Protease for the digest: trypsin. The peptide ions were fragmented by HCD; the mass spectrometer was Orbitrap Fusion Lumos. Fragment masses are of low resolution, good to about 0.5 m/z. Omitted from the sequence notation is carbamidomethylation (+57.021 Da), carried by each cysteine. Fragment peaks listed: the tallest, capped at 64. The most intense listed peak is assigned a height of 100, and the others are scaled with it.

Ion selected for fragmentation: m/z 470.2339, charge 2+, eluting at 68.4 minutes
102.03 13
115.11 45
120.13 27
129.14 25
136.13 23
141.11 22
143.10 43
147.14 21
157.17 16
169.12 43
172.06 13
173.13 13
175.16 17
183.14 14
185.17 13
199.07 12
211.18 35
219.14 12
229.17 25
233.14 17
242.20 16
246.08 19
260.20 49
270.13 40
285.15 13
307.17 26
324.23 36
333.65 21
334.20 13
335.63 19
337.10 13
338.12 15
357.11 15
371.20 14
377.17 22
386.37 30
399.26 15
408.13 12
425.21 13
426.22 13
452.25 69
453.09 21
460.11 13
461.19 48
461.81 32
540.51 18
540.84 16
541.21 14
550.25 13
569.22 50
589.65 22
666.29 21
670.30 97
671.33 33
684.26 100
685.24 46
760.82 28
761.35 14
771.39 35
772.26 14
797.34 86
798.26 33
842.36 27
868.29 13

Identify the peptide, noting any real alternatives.
1. AALDVYCK, 98%

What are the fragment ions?
115.11 a2, 136.13 Imm-Y, 143.10 b2, 147.14 y1, 285.15 y4²⁺, 307.17 y2, 371.20 b4, 399.26 y6²⁺, 452.25 b5-H2O or y3-H2O, 461.19 prec-H2O²⁺, 569.22 y4, 666.29 y5-H2O, 684.26 y5, 685.24 y5 isotope, 797.34 y6, 798.26 y6 isotope, 868.29 y7